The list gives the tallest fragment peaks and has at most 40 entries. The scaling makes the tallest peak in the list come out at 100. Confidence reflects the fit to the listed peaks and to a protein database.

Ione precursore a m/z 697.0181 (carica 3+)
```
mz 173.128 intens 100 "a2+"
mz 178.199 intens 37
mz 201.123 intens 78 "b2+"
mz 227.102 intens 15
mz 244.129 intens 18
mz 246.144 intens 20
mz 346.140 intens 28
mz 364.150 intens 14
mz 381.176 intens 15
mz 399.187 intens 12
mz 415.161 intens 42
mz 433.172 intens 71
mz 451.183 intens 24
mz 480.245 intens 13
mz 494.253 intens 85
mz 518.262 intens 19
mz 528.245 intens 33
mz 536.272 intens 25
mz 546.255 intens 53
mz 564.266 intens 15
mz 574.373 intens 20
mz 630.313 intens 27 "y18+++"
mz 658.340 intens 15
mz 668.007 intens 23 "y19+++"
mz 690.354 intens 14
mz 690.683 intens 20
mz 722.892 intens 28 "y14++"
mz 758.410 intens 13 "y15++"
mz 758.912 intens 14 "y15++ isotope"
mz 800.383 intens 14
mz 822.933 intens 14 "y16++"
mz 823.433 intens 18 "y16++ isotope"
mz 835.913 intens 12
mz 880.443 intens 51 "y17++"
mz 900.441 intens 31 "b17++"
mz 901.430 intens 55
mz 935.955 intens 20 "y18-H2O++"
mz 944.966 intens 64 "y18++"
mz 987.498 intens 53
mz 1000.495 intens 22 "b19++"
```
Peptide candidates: {"SLEDEAAKAQDKANAEKSLA": "90%"}
Mods: none
Molecular formula: C86H145N25O35
Calculated mass: 2088.0335 Da
Error: -0.5 ppm
Intensity explained: 40%
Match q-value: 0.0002
Observed mass: 2088.032 Da

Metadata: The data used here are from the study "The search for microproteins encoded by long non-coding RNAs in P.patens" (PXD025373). Sample source (organism): Physcomitrium patens. Sample conditions: material: gametophore; extract: endogenous peptides. Measurement was carried out with no protease digestion. Instrument and fragmentation method: Q Exactive HF, HCD.